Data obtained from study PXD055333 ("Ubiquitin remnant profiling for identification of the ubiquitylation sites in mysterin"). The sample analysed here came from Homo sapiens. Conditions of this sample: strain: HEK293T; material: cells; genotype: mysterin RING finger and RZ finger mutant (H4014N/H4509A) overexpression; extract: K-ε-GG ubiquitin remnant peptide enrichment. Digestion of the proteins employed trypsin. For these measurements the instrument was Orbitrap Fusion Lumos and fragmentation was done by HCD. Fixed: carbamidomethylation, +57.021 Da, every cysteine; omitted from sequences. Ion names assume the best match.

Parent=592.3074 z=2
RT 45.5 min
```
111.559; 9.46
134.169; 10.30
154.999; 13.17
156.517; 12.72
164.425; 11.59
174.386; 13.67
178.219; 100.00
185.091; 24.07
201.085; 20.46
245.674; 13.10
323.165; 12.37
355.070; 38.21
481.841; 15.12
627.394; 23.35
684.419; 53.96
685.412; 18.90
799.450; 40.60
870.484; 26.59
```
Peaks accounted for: 627.394 y4 | 684.419 y5 +G | 799.450 y6 +D | 870.484 y7 +A | 185.091 b2 +[Acetyl]-AA
Candidate sequences:
  [Acetyl]-AAEADGPLK[GG]R (0.99)
Modifications: acetylation on the N-terminus and a diglycine remnant of ubiquitin on K9
Elemental formula: C49H82N16O18
Error: +0.8 ppm
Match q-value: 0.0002
Protein's organism: Homo sapiens
Observed mass: 1182.600 Da